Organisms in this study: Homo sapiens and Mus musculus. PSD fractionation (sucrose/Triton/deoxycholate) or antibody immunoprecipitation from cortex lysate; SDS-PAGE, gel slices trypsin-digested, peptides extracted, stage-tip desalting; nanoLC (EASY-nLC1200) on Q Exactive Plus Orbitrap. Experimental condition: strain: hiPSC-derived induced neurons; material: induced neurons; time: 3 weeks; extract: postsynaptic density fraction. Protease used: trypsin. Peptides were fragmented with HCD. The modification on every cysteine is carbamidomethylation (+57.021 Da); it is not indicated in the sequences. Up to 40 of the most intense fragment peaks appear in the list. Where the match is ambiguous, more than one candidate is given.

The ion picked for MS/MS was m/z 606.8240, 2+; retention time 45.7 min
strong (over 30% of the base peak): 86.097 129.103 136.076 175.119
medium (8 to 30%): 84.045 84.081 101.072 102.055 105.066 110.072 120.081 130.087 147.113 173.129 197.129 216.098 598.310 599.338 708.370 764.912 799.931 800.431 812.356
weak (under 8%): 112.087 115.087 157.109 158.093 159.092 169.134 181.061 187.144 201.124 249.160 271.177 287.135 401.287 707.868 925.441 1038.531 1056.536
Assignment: RYSEFELLR
Match probability: 0.99
Formula: C55H85N15O16
Theoretical neutral mass: 1211.6299 Da
Error: +2.9 ppm
Observed mass: 1211.633 Da
Fragment matches:
mz,ion
175.119,y_1
401.287,y_3
1056.536,y_8
812.356,b_6
925.441,b_7
1038.531,b_8
157.109,y_1-H2O
158.093,y_1-NH3
271.177,y_2-NH3
598.310,p-NH3++
84.045,imm E-H2O
86.097,imm L/I
102.055,imm E
112.087,imm R-NH3
120.081,imm F
136.076,imm Y